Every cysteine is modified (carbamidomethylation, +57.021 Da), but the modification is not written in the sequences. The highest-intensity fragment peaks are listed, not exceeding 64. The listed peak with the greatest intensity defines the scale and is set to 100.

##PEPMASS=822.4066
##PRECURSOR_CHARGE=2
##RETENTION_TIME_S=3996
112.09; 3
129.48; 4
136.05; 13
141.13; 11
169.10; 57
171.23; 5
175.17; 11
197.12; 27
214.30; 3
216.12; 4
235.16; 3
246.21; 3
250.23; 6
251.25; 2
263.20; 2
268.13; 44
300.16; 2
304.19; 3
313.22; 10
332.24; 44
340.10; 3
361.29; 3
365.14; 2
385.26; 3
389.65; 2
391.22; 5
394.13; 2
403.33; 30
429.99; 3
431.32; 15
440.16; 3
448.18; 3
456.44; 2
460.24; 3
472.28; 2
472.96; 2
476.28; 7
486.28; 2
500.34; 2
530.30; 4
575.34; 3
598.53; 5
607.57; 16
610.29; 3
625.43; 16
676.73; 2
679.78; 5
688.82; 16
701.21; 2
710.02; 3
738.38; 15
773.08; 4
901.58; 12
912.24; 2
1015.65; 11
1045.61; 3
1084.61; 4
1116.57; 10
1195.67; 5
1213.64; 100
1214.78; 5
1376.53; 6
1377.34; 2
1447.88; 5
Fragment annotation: 175.17 = y1 +R, 304.19 = y2 +E, 391.22 = y3 +S, 625.43 = y5 +SF, 738.38 = y6 +L, 901.58 = y7 +Y, 1015.65 = y8 +N, 1116.57 = y9 +T, 1213.64 = y10 +P, 607.57 = y10++, 688.82 = y11++ +Y, 1447.88 = y12 +A, 773.08 = y13++ +P, 197.12 = b2 +VP, 268.13 = b3 +A, 431.32 = b4 +Y, 1195.67 = y10-H2O, 250.23 = b3-H2O, 169.10 = a2, 403.33 = a4, 500.34 = a5, 136.05 = Y immonium, 1214.78 = y10 isotope
Proposed sequence: VPAYPTNYLSFSER
Confidence: very high
PTMs: none
Molecular formula: C76H110N18O23
Theoretical neutral mass: 1642.7991 Da
Mass error: -0.3 ppm
Matched intensity: 70%
Taxon: Salmonella phage

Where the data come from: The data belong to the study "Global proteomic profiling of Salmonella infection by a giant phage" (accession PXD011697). Organism: Salmonella phage SPN3US. Recorded for this sample: material: cells; medium: M9CA medium with glucose. Proteolysis was carried out with trypsin. Acquisition instrument: Orbitrap Fusion Lumos. Fragment m/z values are accurate only to about 0.5.